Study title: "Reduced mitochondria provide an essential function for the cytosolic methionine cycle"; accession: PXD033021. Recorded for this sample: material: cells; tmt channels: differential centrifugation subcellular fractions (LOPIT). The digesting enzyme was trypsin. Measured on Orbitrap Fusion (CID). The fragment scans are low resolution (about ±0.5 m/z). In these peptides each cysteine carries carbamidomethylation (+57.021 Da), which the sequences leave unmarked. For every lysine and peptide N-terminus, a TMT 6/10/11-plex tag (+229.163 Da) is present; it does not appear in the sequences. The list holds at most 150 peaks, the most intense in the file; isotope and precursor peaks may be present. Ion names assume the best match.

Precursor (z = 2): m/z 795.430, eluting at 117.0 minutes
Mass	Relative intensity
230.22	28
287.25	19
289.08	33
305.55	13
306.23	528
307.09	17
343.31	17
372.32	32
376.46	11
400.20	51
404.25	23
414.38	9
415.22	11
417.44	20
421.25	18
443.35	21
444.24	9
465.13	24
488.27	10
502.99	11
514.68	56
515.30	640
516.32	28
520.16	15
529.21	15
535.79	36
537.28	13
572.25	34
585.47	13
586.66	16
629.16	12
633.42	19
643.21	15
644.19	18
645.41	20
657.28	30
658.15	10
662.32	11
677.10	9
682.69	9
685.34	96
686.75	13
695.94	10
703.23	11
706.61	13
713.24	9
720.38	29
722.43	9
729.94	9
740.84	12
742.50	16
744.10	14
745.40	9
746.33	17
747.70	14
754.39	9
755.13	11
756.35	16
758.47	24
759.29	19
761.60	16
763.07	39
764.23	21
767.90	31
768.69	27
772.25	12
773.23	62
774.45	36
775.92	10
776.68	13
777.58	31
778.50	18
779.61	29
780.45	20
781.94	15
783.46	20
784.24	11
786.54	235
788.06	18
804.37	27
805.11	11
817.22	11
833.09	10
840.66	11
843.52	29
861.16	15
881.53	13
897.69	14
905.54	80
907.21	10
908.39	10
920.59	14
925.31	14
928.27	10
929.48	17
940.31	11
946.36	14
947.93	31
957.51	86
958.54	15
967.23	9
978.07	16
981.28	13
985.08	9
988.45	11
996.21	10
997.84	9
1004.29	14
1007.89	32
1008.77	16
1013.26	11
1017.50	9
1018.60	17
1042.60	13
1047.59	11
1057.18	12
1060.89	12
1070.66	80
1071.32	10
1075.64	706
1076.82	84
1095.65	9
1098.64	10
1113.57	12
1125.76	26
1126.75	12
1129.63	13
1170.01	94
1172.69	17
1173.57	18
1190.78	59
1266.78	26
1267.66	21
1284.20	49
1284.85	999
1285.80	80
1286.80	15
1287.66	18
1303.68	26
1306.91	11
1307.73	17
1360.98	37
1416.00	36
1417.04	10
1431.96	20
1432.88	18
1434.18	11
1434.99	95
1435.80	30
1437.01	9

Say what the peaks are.
306.23 y2, 372.32 a2, 400.20 b2, 404.25 y3-NH3, 515.30 b3, 516.32 b3 13C, 572.25 b4, 685.34 b5, 758.47 a6, 804.37 y7, 843.52 b7, 905.54 y8, 957.51 b8, 958.54 b8 13C, 1070.66 b9, 1075.64 y10, 1076.82 y10 13C, 1170.01 b10, 1190.78 y11, 1266.78 b11-H2O, 1284.85 b11, 1285.80 b11 13C, 1303.68 y12, 1416.00 b12, 1417.04 b12 13C

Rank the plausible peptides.
GLDGLTGNIVDMR
Reliability: 99%
Could also be: nothing close